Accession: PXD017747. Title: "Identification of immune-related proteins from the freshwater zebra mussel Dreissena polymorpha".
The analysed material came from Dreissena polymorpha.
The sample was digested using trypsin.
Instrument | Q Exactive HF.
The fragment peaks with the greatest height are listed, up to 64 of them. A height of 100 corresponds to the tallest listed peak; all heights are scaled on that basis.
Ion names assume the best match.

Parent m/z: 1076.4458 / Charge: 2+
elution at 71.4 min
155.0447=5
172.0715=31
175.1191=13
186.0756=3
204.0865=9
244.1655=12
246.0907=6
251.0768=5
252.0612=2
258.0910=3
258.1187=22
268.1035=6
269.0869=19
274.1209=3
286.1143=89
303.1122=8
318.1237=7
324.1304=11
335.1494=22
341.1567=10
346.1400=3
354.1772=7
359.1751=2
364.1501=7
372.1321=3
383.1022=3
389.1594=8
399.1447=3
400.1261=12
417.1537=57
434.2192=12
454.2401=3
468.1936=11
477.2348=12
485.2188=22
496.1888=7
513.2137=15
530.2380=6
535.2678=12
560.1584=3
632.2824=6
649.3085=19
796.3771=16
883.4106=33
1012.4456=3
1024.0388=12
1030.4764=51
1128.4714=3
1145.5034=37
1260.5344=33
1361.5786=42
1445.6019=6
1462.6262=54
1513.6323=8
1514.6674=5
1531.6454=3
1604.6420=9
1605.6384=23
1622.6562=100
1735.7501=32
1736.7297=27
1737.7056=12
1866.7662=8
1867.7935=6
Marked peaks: 1622.66 y_13, 286.11 b_3, 417.15 b_4, 1462.63 y_12, 1030.48 y_8, 1361.58 y_11, 1145.50 y_9, 883.41 y_7, 1260.53 y_10, 1735.75 y_14, 172.07 b_2, 1605.64 y_13-NH3, 335.15 y_2, 258.12 a_3, 269.09 b_3-NH3, 649.31 y_5, 796.38 y_6, 513.21 b_5-NH3, 175.12 y_1, 400.13 b_4-NH3, 535.27 y_4, 434.22 y_3, 1604.64 y_13-H2O, 389.16 a_4, 1866.77 y_15, 303.11 int(GNM), 318.12 y_2-NH3, 530.24 b_5, 268.10 b_3-H2O, 1445.60 y_12-NH3, 632.28 y_5-NH3, 246.09 int(NM), 155.04 b_2-NH3, 399.14 b_4-H2O, 274.12 int(IC(+57.02)), 1128.47 y_9-NH3, 359.18 int(NMI)
Potential peptides:
- NGNMIC(+57.02)TTDDFSFNTVC(+57.02)R (99%)
PTMs: carbamidomethylation on C6 and carbamidomethylation on C17 | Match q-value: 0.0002 | From protein: Sushi, von Willebrand factor type A, EGF and pentraxin domain-containing protein 1 (DPMN_082738, A0A9D3Y9T2) | Position in protein: 447-464 | Species: Dreissena polymorpha